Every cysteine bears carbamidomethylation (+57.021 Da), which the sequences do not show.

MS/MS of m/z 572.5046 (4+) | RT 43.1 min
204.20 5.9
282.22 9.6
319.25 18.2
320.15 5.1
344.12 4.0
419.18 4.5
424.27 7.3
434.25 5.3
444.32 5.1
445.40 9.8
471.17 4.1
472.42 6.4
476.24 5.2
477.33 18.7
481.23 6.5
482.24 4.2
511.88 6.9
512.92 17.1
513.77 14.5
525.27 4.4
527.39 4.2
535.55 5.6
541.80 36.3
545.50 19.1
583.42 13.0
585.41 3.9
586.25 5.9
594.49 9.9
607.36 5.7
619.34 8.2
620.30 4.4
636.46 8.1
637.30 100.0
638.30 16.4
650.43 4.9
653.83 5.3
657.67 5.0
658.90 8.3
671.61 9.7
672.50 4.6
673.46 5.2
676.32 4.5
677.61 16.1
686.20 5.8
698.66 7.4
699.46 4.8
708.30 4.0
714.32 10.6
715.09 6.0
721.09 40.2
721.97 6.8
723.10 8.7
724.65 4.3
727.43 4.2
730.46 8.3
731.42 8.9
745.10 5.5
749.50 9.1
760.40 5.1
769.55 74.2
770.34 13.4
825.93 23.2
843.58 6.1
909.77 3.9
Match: SHLFFCTREM(+15.99)DPICGTN(+0.98)GK
Conf.: fairly high, 85%
Molecular formula: C96H147N27O32S3 | Theoretical neutral mass: 2285.9868 Da | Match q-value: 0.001 | Order taken from the database: S1-D11, G15-T16, G18-K19
Annotated peaks: 204.20 -> y_2, 319.25 -> y_3, 477.33 -> y_5, 619.34 -> y_6-H2O, 637.30 -> y_6, 638.30 -> y_6 isotope, 721.09 -> b_11++, 769.55 -> b_12++, 825.93 -> b_13++

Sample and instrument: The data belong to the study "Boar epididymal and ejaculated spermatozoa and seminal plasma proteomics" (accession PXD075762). The sample material stems from Sus scrofa domesticus. Sample conditions: strain: Pietrain; material: ejaculated spermatozoa; health: mature fertile; fraction: gel band 19; extract: SDS extraction, SDS-PAGE in-gel tryptic digest. The digest was prepared with trypsin. Instrument and fragmentation method: LTQ Orbitrap Velos, CID. The fragment scans are low resolution (about ±0.5 m/z).